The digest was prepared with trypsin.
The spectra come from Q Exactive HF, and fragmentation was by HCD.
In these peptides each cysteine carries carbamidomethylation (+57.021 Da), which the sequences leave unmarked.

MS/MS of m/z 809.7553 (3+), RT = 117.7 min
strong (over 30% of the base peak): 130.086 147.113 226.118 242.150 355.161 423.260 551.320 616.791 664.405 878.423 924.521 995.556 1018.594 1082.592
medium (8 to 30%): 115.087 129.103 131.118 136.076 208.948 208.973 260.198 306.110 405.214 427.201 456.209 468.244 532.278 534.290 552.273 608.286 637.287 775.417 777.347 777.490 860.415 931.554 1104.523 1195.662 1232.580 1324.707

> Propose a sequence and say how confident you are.
IQDKEYTPQEISAM[+15.9949]ILQYIK
Probability: 99%

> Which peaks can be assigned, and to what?
  147.113 y1
  260.198 y2
  423.260 y3
  551.320 y4
  664.405 y5
  777.490 y6
  924.521 y7
  995.556 y8
  1082.592 y9
  1195.662 y10
  1324.707 y11
  775.417 y13 2+
  242.150 b2
  878.423 b7
  552.273 b9 2+
  1232.580 b10
  616.791 b10 2+
  129.103 y1-H2O
  130.086 y1-NH3
  534.290 y4-NH3
  931.554 y8-CH4SO
  1018.594 y9-CH4SO
  468.244 b4-NH3
  860.415 b7-H2O
  608.286 b10-NH3 2+
  226.118 internal PQ
  306.110 internal SAM[+15.9949]
  355.161 internal PQE
  405.214 internal LQY
  456.209 internal TPQE
  136.076 imm(Y)

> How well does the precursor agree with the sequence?
Taking 809.7540 as the calculated m/z, the error equals +1.5 ppm.

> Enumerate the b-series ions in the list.
b2, b7, b9 and b10.

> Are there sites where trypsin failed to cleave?
Missed cleavages: 1; C-terminal to K4.